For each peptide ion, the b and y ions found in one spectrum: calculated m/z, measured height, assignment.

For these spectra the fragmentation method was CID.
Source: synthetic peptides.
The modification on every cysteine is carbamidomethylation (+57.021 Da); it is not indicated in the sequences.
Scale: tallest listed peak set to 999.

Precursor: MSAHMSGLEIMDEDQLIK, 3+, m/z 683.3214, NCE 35
• 214.092, 3 = b4^2+
• 219.080, 3 = b2
• 251.173, 10 = y4^2+
• 260.197, 82 = y2
• 290.117, 5 = b3
• 323.128, 4 = b6^2+
• 373.208, 80 = y6^2+
• 373.281, 80 = y3
• 408.181, 37 = b8^2+
• 427.176, 14 = b4
• 472.702, 174 = b9^2+
• 496.242, 276 = y8^2+
• 501.340, 102 = y4
• 529.244, 756 = b10^2+
• 552.784, 289 = y9^2+
• 558.216, 33 = b5
• 594.764, 429 = b11^2+
• 616.366, 233 = y5
• 617.305, 196 = y10^2+
• 645.248, 120 = b6
• 652.278, 518 = b12^2+
• 702.270, 25 = b7
• 702.358, 25 = y12^2+
• 716.799, 180 = b13^2+
• 745.409, 274 = y6
• 774.312, 157 = b14^2+
• 815.354, 131 = b8
• 838.342, 231 = b15^2+
• 860.436, 999 = y7
• 879.924, 38 = y15^2+
• 894.884, 777 = b16^2+
• 915.442, 7 = y16^2+
• 944.396, 501 = b9
• 958.958, 45 = y17^2+
• 991.477, 465 = y8
• 1057.480, 288 = b10
• 1104.561, 46 = y9
• 1188.521, 24 = b11
• 1233.603, 15 = y10
• 1303.548, 14 = b12
• 1547.617, 4 = b14
• 1788.760, 3 = b16

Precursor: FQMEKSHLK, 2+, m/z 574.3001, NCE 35
• 260.197, 92 = y2
• 276.134, 403 = b2
• 371.216, 12 = y6^2+
• 376.176, 3 = b6^2+
• 397.256, 59 = y3
• 407.175, 69 = b3
• 436.737, 109 = y7^2+
• 444.705, 39 = b7^2+
• 484.288, 218 = y4
• 501.247, 315 = b8^2+
• 536.217, 134 = b4
• 612.383, 213 = y5
• 664.312, 36 = b5
• 741.425, 220 = y6
• 751.344, 35 = b6
• 872.466, 999 = y7
• 888.403, 151 = b7
• 1000.524, 59 = y8
• 1001.487, 354 = b8

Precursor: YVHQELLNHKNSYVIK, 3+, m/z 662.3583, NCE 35
• 260.197, 36 = y2
• 263.139, 27 = b2
• 305.184, 1 = y5^2+
• 329.153, 2 = b5^2+
• 359.265, 18 = y3
• 362.205, 3 = y6^2+
• 385.695, 4 = b6^2+
• 400.198, 151 = b3
• 426.253, 29 = y7^2+
• 442.237, 1 = b7^2+
• 494.782, 114 = y8^2+
• 499.259, 7 = b8^2+
• 522.329, 17 = y4
• 528.257, 44 = b4
• 551.804, 93 = y9^2+
• 567.788, 46 = b9^2+
• 608.346, 282 = y10^2+
• 609.361, 40 = y5
• 631.836, 132 = b10^2+
• 664.888, 11 = y11^2+
• 688.857, 20 = b11^2+
• 723.404, 221 = y6
• 729.409, 251 = y12^2+
• 732.373, 117 = b12^2+
• 770.383, 53 = b6
• 793.438, 506 = y13^2+
• 813.905, 37 = b13^2+
• 851.499, 117 = y7
• 861.968, 999 = y14^2+
• 863.439, 312 = b14^2+
• 883.467, 67 = b7
• 911.502, 129 = y15^2+
• 919.981, 295 = b15^2+
• 988.557, 30 = y8
• 997.510, 53 = b8
• 1102.600, 18 = y9
• 1134.569, 16 = b9
• 1215.684, 4 = y10
• 1262.664, 3 = b10
• 1328.769, 3 = y11
• 1376.707, 2 = b11
• 1457.811, 3 = y12
• 1463.739, 2 = b12
• 1585.870, 1 = y13

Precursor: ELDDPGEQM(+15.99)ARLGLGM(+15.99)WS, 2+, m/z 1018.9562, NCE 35
• 292.129, 8 = y2
• 358.161, 10 = b3
• 439.165, 14 = y3
• 473.188, 9 = b4
• 496.186, 35 = y4
• 570.241, 17 = b5
• 577.278, 4 = y10^2+
• 609.270, 40 = y5
• 627.262, 21 = b6
• 641.308, 6 = y11^2+
• 666.292, 89 = y6
• 686.314, 9 = b12^2+
• 705.829, 3 = y12^2+
• 734.340, 25 = y13^2+
• 756.305, 61 = b7
• 771.367, 11 = b14^2+
• 779.376, 110 = y7
• 782.866, 999 = y14^2+
• 840.379, 156 = y15^2+
• 873.395, 120 = b16^2+
• 884.363, 40 = b8
• 897.893, 51 = y16^2+
• 935.477, 135 = y8
• 954.435, 22 = y17^2+
• 966.435, 231 = b17^2+
• 1006.514, 60 = y9
• 1031.399, 17 = b9
• 1102.436, 52 = b10
• 1153.549, 59 = y10
• 1258.537, 71 = b11
• 1281.608, 90 = y11
• 1371.621, 109 = b12
• 1410.650, 41 = y12
• 1428.642, 29 = b13
• 1467.672, 21 = y13
• 1541.726, 72 = b14
• 1564.725, 43 = y14
• 1598.748, 19 = b15
• 1679.752, 4 = y15
• 1745.783, 5 = b16
• 1794.779, 3 = y16

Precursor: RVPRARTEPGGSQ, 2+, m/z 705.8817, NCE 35
• 256.177, 40 = b2
• 291.130, 20 = y3
• 348.151, 15 = y4
• 368.738, 201 = b6^2+
• 419.262, 59 = b7^2+
• 445.204, 999 = y5
• 451.720, 15 = y9^2+
• 483.783, 136 = b8^2+
• 509.331, 174 = b4
• 560.820, 121 = b10^2+
• 574.247, 22 = y6
• 580.368, 122 = b5
• 589.331, 301 = b11^2+
• 627.831, 410 = y12^2+
• 632.847, 899 = b12^2+
• 736.469, 172 = b6
• 831.396, 82 = y8
• 837.517, 73 = b7
• 902.433, 291 = y9
• 966.559, 439 = b8
• 1063.612, 25 = b9
• 1155.587, 195 = y11
• 1254.655, 24 = y12

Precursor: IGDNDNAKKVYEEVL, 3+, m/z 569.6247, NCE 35
• 171.113, 5 = b2
• 231.170, 16 = y2
• 286.140, 6 = b3
• 360.213, 2 = y3
• 400.183, 5 = b4
• 414.696, 2 = b8^2+
• 440.245, 6 = y7^2+
• 478.743, 6 = b9^2+
• 489.255, 7 = y4
• 504.292, 16 = y8^2+
• 515.210, 15 = b5
• 528.278, 20 = b10^2+
• 596.832, 17 = y10^2+
• 609.809, 23 = b11^2+
• 629.253, 9 = b6
• 652.319, 5 = y5
• 654.346, 8 = y11^2+
• 674.331, 32 = b12^2+
• 700.290, 7 = b7
• 711.367, 33 = y12^2+
• 738.852, 121 = b13^2+
• 751.387, 4 = y6
• 768.881, 191 = y13^2+
• 788.386, 999 = b14^2+
• 797.391, 633 = y14^2+
• 828.385, 6 = b8
• 879.482, 5 = y7
• 956.480, 3 = b9
• 1007.577, 5 = y8
• 1055.548, 4 = b10
• 1078.614, 1 = y9
• 1192.657, 1 = y10
• 1218.611, 1 = b11
• 1307.684, 1 = y11
• 1347.654, 1 = b12

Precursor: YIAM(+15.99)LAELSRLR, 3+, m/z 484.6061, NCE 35
• 144.605, 1 = y2^2+
• 175.119, 1 = y1
• 222.656, 1 = y3^2+
• 266.172, 1 = y4^2+
• 277.155, 46 = b2
• 288.203, 1 = y2
• 322.714, 6 = y5^2+
• 348.192, 5 = b3
• 387.235, 6 = y6^2+
• 422.754, 16 = y7^2+
• 444.304, 1 = y3
• 479.296, 2 = y8^2+
• 495.227, 1 = b4
• 531.336, 1 = y4
• 552.813, 22 = y9^2+
• 588.332, 999 = y10^2+
• 608.311, 2 = b5
• 644.420, 51 = y5
• 644.874, 51 = y11^2+
• 679.348, 1 = b6
• 773.463, 1 = y6
• 808.391, 1 = b7
• 844.500, 1 = y7
• 921.475, 1 = b8
• 957.584, 1 = y8

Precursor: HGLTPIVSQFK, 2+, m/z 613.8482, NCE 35
• 195.088, 231 = b2
• 294.181, 94 = y2
• 308.172, 175 = b3
• 310.182, 11 = b6^2+
• 359.716, 34 = b7^2+
• 361.216, 2 = y6^2+
• 403.232, 18 = b8^2+
• 409.219, 237 = b4
• 422.240, 26 = y3
• 460.266, 11 = y8^2+
• 467.261, 5 = b9^2+
• 506.272, 9 = b5
• 509.272, 220 = y4
• 540.795, 30 = b10^2+
• 545.319, 3 = y10^2+
• 608.340, 19 = y5
• 619.356, 82 = b6
• 718.425, 156 = b7
• 721.424, 24 = y6
• 805.457, 35 = b8
• 818.477, 999 = y7
• 919.525, 588 = y8
• 933.515, 147 = b9
• 1032.609, 397 = y9
• 1080.584, 100 = b10
• 1089.630, 540 = y10

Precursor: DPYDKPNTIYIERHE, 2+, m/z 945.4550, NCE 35
• 285.119, 4 = y2
• 376.150, 18 = b3
• 441.220, 16 = y3
• 466.211, 1 = b8^2+
• 480.251, 4 = y7^2+
• 491.177, 21 = b4
• 570.263, 70 = y4
• 604.285, 4 = b10^2+
• 619.272, 7 = b5
• 636.323, 14 = y10^2+
• 683.347, 78 = y5
• 700.370, 126 = y11^2+
• 716.325, 5 = b6
• 725.348, 2 = b12^2+
• 757.884, 40 = y12^2+
• 803.399, 8 = b13^2+
• 830.368, 12 = b7
• 839.415, 75 = y13^2+
• 846.410, 42 = y6
• 871.928, 23 = b14^2+
• 887.942, 999 = y14^2+
• 931.416, 2 = b8

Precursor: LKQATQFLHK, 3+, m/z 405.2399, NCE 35
• 142.589, 5 = y2^2+
• 147.113, 93 = y1
• 199.132, 12 = y3^2+
• 221.145, 6 = b4^2+
• 242.186, 232 = b2
• 271.668, 130 = b5^2+
• 272.666, 105 = y4^2+
• 284.172, 99 = y2
• 335.698, 123 = b6^2+
• 336.695, 59 = y5^2+
• 370.245, 81 = b3
• 387.219, 130 = y6^2+
• 397.256, 211 = y3
• 409.232, 3 = b7^2+
• 422.737, 123 = y7^2+
• 441.282, 47 = b4
• 465.774, 28 = b8^2+
• 486.767, 999 = y8^2+
• 534.303, 229 = b9^2+
• 542.330, 187 = b5
• 544.324, 656 = y4
• 550.814, 472 = y9^2+
• 670.388, 54 = b6
• 672.383, 152 = y5
• 773.430, 45 = y6
• 817.457, 17 = b7
• 844.468, 14 = y7
• 930.541, 24 = b8
• 972.526, 8 = y8